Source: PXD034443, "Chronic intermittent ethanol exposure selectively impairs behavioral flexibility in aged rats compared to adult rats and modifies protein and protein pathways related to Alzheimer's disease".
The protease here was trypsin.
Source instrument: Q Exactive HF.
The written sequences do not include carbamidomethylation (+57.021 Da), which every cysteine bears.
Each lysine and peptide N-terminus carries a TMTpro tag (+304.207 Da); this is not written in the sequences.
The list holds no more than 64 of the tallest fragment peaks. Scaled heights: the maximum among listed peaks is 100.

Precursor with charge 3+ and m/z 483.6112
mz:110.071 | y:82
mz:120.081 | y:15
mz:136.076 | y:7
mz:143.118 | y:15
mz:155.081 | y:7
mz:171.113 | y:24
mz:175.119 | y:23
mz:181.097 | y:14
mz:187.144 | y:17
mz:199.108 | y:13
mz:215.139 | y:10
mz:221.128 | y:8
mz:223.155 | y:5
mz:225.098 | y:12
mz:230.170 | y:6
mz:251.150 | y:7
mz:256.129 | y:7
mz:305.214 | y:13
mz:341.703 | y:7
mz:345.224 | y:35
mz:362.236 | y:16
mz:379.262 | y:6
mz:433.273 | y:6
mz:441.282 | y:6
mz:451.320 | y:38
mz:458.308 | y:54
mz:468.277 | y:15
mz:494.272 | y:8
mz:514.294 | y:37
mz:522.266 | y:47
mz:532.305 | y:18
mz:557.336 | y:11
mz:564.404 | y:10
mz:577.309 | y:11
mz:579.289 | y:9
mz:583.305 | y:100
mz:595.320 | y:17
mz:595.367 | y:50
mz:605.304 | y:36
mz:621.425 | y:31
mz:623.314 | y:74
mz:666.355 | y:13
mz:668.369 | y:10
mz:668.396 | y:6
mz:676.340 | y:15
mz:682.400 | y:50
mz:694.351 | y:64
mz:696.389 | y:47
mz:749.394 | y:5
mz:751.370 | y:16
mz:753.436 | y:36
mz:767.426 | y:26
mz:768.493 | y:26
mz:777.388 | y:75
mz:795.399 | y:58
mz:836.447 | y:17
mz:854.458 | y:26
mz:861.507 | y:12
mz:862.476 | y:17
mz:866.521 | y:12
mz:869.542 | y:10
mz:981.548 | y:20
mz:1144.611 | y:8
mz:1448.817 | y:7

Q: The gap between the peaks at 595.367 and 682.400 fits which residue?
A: Between the peaks lies a gap of 87.033, matching serine (S), for which the residue mass is 87.032.

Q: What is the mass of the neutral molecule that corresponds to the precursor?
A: 1447.812 Da, i.e. (m/z − 1.00728) × 3.

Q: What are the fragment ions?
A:
175.119: y1
345.224: y3
458.308: y4
595.367: y5
682.400: y6
341.703: y6^2
753.436: y7
866.521: y8
981.548: y9
468.277: b1
583.305: b2
696.389: b3
767.426: b4
854.458: b5
441.282: y4-NH3
836.447: b5-H2O
668.396: a3
1448.817: precursor
143.118: int(LG-CO)
171.113: int(LG)
223.155: int(HL-CO)
225.098: int(SH)
251.150: int(HL)
110.071: imm H
136.076: imm Y
305.214: cleaved tag

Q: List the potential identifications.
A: YDLASHLGIR - very high

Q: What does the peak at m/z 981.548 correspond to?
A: mz=981.548; ion=y9; description=the last 9 residues (DLASHLGIR), charge 1+